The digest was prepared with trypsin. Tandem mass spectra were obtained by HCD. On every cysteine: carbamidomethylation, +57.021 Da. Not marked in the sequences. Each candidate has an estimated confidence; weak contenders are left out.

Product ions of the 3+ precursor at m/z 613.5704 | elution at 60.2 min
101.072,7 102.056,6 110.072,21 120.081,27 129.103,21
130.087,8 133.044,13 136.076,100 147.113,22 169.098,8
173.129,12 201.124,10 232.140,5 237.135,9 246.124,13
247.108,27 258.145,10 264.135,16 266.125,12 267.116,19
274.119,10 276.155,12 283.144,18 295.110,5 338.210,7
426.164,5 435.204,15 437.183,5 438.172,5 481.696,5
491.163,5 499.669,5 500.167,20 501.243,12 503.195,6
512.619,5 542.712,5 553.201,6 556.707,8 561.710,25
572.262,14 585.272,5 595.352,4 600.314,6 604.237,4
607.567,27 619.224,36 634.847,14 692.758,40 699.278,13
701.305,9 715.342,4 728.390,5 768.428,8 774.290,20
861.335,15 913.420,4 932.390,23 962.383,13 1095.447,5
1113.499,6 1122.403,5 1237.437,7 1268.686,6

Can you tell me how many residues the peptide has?
Length: 13 residues.

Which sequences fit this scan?
QYYFDCTCEHCQK
Match confidence: 0.99

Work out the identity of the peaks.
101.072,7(a1) 102.056,6(immonium E) 110.072,21(immonium H) 120.081,27(immonium F) 129.103,21(y1-18)
130.087,8(y1-17) 133.044,13(immonium C(cam)) 136.076,100(immonium Y) 147.113,22(y1) 169.098,8(none)
173.129,12(none) 201.124,10(none) 232.140,5(none) 237.135,9(none) 246.124,13(none)
247.108,27(none) 258.145,10(y2-17) 264.135,16(a2) 266.125,12(none) 267.116,19(none)
274.119,10(b2-18) 276.155,12(none) 283.144,18(none) 295.110,5(none) 338.210,7(none)
426.164,5(internal YFD) 435.204,15(y3) 437.183,5(b3-18) 438.172,5(none) 481.696,5(y7^2)
491.163,5(none) 499.669,5(none) 500.167,20(none) 501.243,12(none) 503.195,6(none)
512.619,5(none) 542.712,5(none) 553.201,6(y8-17^2) 556.707,8(none) 561.710,25(y8^2)
572.262,14(y4) 585.272,5(none) 595.352,4(none) 600.314,6(none) 604.237,4(none)
607.567,27(parent-18^3) 619.224,36(y9^2) 634.847,14(none) 692.758,40(y10^2) 699.278,13(b5-18)
701.305,9(y5) 715.342,4(none) 728.390,5(none) 768.428,8(none) 774.290,20(y11^2)
861.335,15(y6) 913.420,4(none) 932.390,23(none) 962.383,13(y7) 1095.447,5(none)
1113.499,6(none) 1122.403,5(none) 1237.437,7(y9) 1268.686,6(none)

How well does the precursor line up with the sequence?
The calculated value is m/z 613.5692, and the resulting error is +1.9 ppm.

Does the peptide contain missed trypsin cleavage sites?
Missed sites: 0.

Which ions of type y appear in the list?
y1, y3, y4, y5, y6, y7, y8, y9, y10 and y11.

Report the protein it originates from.
Histone-lysine N-methyltransferase SMYD1 (SMYD1, Q8NB12), residues 269 to 281.